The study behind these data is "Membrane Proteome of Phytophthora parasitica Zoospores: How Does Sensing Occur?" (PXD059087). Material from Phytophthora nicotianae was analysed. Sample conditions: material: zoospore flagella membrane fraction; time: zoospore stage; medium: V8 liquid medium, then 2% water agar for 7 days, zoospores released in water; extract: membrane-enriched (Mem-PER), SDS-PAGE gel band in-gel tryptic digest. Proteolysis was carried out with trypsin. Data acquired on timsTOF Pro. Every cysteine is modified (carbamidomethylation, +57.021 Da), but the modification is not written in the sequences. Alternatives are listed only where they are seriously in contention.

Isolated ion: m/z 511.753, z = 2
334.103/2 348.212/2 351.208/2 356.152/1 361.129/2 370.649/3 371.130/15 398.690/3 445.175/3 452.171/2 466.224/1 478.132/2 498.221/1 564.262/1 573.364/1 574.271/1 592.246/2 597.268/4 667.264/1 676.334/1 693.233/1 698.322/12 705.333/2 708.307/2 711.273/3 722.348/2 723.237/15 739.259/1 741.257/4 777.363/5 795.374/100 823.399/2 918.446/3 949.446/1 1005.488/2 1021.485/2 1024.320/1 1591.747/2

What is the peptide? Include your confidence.
NLPTMDFGK
ID confidence: 0.99

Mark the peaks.
m/z 351.208: y3+
m/z 445.175: internal PTMD
m/z 466.224: y4+
m/z 592.246: internal PTMDF
m/z 597.268: y5+
m/z 698.322: y6+
m/z 777.363: y7-H2O+
m/z 795.374: y7+